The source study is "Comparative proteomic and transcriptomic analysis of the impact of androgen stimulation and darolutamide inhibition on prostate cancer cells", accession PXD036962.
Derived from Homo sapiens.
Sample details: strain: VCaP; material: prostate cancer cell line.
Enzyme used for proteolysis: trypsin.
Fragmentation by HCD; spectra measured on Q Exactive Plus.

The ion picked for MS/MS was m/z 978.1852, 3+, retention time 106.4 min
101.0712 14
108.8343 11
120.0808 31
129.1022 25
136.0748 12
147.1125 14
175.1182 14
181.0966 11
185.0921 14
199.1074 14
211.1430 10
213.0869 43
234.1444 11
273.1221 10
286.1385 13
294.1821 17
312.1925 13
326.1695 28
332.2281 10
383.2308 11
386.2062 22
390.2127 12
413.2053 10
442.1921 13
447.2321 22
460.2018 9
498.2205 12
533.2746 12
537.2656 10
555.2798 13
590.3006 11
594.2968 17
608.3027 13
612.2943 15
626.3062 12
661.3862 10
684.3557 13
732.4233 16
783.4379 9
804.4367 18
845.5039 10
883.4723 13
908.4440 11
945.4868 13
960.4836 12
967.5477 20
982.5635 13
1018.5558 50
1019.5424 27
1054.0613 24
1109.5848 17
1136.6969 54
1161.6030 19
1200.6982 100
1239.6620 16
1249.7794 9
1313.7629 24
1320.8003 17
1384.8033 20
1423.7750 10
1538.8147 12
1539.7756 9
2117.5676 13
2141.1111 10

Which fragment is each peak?
Q immonium at 101.0712, y1-H2O at 129.1022, y1 at 147.1125, b3 at 286.1385, internal-DIP at 326.1695, y3 at 332.2281, b5 at 498.2205, internal-PDLSQA at 612.2943, y6 at 661.3862, y7 at 732.4233, y8 at 845.5039, y9 at 982.5635, y19++ at 1018.5558, y20++ at 1054.0613, y21-NH3++ at 1109.5848, y22++ at 1161.6030, y11 at 1239.6620, y13 at 1423.7750, y14 at 1538.8147

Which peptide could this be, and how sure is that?
GDIPDLSQAPSSLLDALEQHLASLEGKK
Match confidence: 99%

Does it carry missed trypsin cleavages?
The chain stayed uncut after K27, which makes 1.

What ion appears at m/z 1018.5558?
Ion y19++ is the peak at m/z 1018.5558: the last 19 residues (PSSLLDALEQHLASLEGKK), charge 2+.